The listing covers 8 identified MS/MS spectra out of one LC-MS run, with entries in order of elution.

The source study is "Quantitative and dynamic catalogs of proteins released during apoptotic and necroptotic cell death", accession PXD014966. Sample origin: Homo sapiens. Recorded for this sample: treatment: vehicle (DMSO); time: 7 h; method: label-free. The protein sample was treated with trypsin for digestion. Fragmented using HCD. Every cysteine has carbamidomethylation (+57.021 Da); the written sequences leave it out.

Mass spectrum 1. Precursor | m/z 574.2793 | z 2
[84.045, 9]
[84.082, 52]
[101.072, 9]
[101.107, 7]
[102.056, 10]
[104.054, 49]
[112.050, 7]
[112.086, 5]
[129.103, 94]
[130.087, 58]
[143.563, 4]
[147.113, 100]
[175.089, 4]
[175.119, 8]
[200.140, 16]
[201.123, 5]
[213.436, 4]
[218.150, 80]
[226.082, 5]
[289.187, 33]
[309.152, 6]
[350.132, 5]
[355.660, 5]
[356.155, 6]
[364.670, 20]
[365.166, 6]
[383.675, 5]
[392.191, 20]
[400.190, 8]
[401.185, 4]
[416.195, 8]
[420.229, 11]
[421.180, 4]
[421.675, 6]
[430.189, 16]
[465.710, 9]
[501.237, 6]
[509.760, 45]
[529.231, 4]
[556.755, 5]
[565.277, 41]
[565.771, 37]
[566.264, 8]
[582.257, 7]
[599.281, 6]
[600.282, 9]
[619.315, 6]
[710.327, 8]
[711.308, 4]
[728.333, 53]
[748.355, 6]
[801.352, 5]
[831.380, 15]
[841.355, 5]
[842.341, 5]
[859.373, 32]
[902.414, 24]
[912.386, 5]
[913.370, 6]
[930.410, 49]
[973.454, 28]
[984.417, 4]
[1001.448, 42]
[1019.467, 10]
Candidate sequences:
#1 ENREAQMAAK | 0.99
Precursor mass error: -1.0 ppm
Neutral mass: 1146.544 Da
Peak annotations: Imm-E-H2O = 84.05, Imm-K-NH3 = 84.08, Imm-Q = 101.07, Imm-K = 101.11, a1 = 102.06, Imm-M = 104.05, Imm-R-NH3 = 112.09, y1-H2O = 129.10, y1-NH3 = 130.09, y1 = 147.11, y2-H2O = 200.14, y2-NH3 = 201.12, y2 = 218.15, b2-H2O = 226.08, y3 = 289.19, b6-H2O^2 = 355.66, b6-NH3^2 = 356.16, b6^2 = 364.67, b3 = 400.19, y4 = 420.23, b7-H2O^2 = 421.18, b7-NH3^2 = 421.68, b7^2 = 430.19, b8^2 = 465.71, y9^2 = 509.76, b4 = 529.23, precursor-H2O^2 = 565.28, precursor-NH3^2 = 565.77, b5-H2O = 582.26, b5 = 600.28, b6-H2O = 710.33, b6-NH3 = 711.31, b6 = 728.33, a7 = 831.38, b7-H2O = 841.36, b7-NH3 = 842.34, b7 = 859.37, a8 = 902.41, b8 = 930.41, a9 = 973.45, b9-NH3 = 984.42, b9 = 1001.45

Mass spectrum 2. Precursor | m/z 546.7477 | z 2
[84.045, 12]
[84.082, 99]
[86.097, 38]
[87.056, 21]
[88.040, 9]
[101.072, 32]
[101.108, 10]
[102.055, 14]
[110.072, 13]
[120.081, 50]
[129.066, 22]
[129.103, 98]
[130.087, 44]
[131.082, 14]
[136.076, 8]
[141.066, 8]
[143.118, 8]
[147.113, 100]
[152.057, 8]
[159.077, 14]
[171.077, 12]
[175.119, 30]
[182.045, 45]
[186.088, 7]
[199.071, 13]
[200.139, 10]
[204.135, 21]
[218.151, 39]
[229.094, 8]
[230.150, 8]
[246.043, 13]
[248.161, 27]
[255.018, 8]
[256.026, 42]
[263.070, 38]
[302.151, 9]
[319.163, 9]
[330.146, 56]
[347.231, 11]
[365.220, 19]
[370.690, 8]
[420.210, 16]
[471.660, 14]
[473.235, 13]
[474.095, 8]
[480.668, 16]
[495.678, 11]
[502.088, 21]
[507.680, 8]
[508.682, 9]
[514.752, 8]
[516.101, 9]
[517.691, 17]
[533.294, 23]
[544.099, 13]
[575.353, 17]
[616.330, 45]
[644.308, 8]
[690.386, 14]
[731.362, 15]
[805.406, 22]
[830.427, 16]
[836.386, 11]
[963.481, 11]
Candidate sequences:
#1 DM(+15.99)VDPVTGDK | 0.99
Precursor mass error: +0.3 ppm
Neutral mass: 1091.481 Da
Peak annotations: Imm-K-NH3 = 84.08, a1 = 88.04, Imm-K = 101.11, y1-H2O = 129.10, y1-NH3 = 130.09, y1 = 147.11, b2-CH4SO = 199.07, b2 = 263.07, y3 = 319.16, y4 = 420.21, precursor-CH4SO^2 = 514.75, y6 = 616.33, y7 = 731.36, y8 = 830.43

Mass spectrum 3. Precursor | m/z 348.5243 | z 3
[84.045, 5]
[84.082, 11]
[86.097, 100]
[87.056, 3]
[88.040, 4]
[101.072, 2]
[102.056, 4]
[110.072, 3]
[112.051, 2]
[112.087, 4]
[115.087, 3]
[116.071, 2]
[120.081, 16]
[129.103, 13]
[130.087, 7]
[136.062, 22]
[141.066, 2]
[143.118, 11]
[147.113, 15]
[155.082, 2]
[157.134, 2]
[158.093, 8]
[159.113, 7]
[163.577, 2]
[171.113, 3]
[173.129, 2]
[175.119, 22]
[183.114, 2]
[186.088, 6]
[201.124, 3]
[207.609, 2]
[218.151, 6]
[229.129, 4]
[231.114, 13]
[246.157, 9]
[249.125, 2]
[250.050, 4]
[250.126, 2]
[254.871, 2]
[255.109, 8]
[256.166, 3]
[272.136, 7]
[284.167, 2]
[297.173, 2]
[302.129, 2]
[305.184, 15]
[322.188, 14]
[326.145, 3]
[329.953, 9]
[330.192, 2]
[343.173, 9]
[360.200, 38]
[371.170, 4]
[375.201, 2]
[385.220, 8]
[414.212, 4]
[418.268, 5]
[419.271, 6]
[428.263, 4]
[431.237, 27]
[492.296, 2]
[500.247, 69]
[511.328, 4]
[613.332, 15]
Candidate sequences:
#1 DRIDIANAR | 0.99
Precursor mass error: -0.8 ppm
Neutral mass: 1042.551 Da
Peak annotations: Imm-L/I = 86.10, Imm-N = 87.06, a1 = 88.04, Imm-R-NH3 = 112.09, y1-NH3 = 158.09, y1 = 175.12, internal-AN = 186.09, y4-NH3^2 = 207.61, y2-NH3 = 229.13, y2 = 246.16, b2-NH3 = 255.11, b2 = 272.14, y3-NH3 = 343.17, y3 = 360.20, b3 = 385.22, y4-NH3 = 414.21, y4 = 431.24, b4 = 500.25, b5 = 613.33

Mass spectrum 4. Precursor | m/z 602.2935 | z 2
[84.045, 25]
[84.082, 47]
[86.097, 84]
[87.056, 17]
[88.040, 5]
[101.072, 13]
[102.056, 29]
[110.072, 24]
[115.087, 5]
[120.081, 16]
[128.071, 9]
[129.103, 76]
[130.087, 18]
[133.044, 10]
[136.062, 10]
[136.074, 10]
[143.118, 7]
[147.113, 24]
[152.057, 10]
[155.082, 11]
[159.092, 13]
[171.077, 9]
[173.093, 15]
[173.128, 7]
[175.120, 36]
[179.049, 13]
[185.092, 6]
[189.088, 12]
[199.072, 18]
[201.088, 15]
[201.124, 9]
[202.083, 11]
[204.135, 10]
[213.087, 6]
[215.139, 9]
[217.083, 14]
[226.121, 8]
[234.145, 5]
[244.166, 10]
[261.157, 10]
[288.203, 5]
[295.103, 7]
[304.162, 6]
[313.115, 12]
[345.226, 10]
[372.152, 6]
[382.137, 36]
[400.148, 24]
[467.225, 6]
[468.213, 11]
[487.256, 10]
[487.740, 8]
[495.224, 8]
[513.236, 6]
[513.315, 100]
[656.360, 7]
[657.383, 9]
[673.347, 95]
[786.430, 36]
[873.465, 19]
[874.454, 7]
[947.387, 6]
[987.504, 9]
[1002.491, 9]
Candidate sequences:
#1 ESNSLCPAGIR | 0.99
Precursor mass error: +0.9 ppm
Neutral mass: 1202.572 Da
Peak annotations: Imm-E-H2O = 84.05, Imm-L/I = 86.10, Imm-N = 87.06, a1 = 102.06, Imm-C(cam) = 133.04, internal-SL-CO = 173.13, y1 = 175.12, a2 = 189.09, b2-H2O = 199.07, internal-SL = 201.12, internal-SN = 202.08, b2 = 217.08, internal-PAG = 226.12, y2 = 288.20, b3-H2O = 313.12, y3 = 345.23, b4-H2O = 400.15, b5-H2O = 513.24, y5 = 513.32, y6 = 673.35, y7 = 786.43, y8 = 873.47, y9 = 987.50

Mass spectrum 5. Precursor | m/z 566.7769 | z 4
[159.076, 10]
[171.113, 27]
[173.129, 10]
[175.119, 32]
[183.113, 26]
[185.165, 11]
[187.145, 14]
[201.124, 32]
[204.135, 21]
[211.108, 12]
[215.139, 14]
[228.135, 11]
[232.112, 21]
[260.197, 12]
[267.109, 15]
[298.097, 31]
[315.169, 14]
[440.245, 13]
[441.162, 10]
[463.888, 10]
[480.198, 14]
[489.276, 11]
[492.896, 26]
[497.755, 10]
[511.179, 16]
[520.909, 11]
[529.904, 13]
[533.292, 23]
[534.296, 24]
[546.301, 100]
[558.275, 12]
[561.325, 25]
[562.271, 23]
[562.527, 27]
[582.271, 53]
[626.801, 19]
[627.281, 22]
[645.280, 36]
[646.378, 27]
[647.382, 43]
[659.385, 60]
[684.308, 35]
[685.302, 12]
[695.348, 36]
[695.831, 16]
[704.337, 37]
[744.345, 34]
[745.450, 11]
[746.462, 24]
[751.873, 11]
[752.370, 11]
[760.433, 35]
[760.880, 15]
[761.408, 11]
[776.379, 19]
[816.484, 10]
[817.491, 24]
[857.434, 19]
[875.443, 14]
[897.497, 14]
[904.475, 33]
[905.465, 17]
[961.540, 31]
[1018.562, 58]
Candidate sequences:
#1 HCVTFVLHEEDHTLGNSLR | 0.99
Precursor mass error: -0.8 ppm
Neutral mass: 2263.078 Da
Peak annotations: internal-LG = 171.11, internal-VT-CO = 173.13, y1 = 175.12, internal-VT-H2O = 183.11, internal-TL-CO = 187.15, internal-VT = 201.12, internal-TL = 215.14, internal-HE = 267.11, b2 = 298.10, internal-NSL = 315.17, y8-H2O^2 = 440.25, b4-H2O = 480.20, y4 = 489.28, b8^2 = 497.76, internal-HEED = 511.18, y5 = 546.30, b9^2 = 562.27, precursor-NH3^4 = 562.53, b10^2 = 626.80, b5-H2O = 627.28, b5 = 645.28, y6 = 659.39, b11^2 = 684.31, y12-NH3^2 = 695.83, y12^2 = 704.34, b6 = 744.35, y13-H2O^2 = 751.87, y13-NH3^2 = 752.37, y7 = 760.43, y13^2 = 760.88, b7 = 857.43, y15-NH3^2 = 875.44, y8 = 897.50

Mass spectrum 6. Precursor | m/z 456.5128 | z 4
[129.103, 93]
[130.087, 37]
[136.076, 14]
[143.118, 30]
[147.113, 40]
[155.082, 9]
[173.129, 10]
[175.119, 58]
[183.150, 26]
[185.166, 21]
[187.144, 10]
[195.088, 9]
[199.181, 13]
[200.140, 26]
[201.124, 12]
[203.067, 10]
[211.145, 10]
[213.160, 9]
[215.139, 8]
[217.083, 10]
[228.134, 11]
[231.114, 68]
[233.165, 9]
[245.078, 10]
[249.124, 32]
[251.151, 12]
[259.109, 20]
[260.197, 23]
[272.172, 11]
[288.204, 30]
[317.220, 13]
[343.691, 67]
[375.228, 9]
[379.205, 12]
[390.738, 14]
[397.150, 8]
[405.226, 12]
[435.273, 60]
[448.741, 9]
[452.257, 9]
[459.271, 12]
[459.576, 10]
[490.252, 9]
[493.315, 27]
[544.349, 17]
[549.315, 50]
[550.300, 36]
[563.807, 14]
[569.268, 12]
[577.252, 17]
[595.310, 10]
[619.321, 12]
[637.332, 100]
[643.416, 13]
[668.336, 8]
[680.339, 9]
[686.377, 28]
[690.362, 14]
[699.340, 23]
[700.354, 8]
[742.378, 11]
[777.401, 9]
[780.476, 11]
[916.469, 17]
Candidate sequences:
#1 KDEIGHILHHVNIGLK | 0.90
Precursor mass error: +0.4 ppm
Neutral mass: 1822.022 Da
Peak annotations: y1-H2O = 129.10, y1-NH3 = 130.09, y1 = 147.11, y2 = 260.20, y3 = 317.22, y7^2 = 390.74, precursor-NH3^4 = 452.26, y8^2 = 459.27, y5 = 544.35, y6 = 643.42, b6 = 680.34, y7 = 780.48

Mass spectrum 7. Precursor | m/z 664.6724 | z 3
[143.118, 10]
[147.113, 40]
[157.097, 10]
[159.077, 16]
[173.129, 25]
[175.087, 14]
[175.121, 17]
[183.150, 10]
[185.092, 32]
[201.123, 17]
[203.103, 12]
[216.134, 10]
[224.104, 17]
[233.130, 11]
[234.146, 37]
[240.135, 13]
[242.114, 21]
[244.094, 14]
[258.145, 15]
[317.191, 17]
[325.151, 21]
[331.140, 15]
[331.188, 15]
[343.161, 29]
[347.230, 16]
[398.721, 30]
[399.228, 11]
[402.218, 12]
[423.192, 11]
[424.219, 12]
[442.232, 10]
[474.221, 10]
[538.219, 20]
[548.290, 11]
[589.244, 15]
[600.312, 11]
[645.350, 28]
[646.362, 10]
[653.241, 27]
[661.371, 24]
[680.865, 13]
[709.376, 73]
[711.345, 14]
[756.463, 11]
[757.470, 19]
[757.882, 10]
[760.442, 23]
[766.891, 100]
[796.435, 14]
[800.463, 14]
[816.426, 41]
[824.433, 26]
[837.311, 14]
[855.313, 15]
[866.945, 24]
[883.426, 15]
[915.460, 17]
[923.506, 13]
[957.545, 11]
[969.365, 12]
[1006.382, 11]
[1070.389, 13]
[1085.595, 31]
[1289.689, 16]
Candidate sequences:
#1 GTTTVDGAGFGIDRPAELSK | 0.99
Precursor mass error: -0.3 ppm
Neutral mass: 1990.995 Da
Peak annotations: y1 = 147.11, b2 = 159.08, internal-TV-CO = 173.13, internal-TT-H2O = 185.09, internal-TV = 201.12, internal-TT = 203.10, y2-H2O = 216.13, y2 = 234.15, b3-H2O = 242.11, internal-DGA = 244.09, b4-H2O = 343.16, y3 = 347.23, b5-H2O = 442.23, y12^2 = 645.35, y13^2 = 680.87, y14^2 = 709.38, y15-H2O^2 = 757.88, y15^2 = 766.89, y7 = 800.46, y16^2 = 816.43, y17^2 = 866.95, y10 = 1085.60, y12 = 1289.69

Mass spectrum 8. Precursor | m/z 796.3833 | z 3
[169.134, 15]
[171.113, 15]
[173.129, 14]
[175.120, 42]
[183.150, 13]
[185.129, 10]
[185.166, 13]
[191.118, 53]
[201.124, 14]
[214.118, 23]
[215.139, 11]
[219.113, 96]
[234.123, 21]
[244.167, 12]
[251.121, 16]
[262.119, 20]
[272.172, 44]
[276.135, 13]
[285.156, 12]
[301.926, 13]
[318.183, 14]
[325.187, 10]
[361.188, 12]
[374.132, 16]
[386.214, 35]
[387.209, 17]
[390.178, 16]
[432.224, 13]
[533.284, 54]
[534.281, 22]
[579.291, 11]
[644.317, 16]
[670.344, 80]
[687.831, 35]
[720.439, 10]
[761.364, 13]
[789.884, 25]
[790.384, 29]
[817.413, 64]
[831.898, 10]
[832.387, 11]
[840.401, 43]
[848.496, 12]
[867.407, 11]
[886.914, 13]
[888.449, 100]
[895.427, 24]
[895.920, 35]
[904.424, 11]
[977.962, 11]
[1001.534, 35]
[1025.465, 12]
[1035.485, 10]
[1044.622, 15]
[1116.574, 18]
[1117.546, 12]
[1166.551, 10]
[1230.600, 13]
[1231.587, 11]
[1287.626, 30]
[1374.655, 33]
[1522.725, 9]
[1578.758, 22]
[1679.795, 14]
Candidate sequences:
#1 FAVNFQTGFSGNDIAFHFNPR isolated at M+1 | 0.85
Neutral mass: 2386.128 Da (M+1 peak)
Peak annotations: internal-AV = 171.11, y1 = 175.12, internal-IA = 185.13, a2 = 191.12, internal-VN = 214.12, b2 = 219.11, internal-NF-CO = 234.12, internal-NF = 262.12, y2 = 272.17, internal-FQ = 276.14, internal-AVN = 285.16, b3 = 318.18, internal-VNF = 361.19, internal-SGND = 374.13, y3 = 386.21, internal-NFQ = 390.18, b4 = 432.22, y4 = 533.28, b5 = 579.29, y11^2 = 644.32, y5 = 670.34, y12^2 = 687.83, y13^2 = 761.36, y14^2 = 789.88, precursor-NH3^3 = 790.38, y6 = 817.41, y15-NH3^2 = 831.90, y15^2 = 840.40, y7 = 888.45, y16-H2O^2 = 895.43, y16-NH3^2 = 895.92, y16^2 = 904.42, y17^2 = 977.96, y8 = 1001.53, y10 = 1230.60, y11 = 1287.63, y12 = 1374.66, y14 = 1578.76, y15 = 1679.80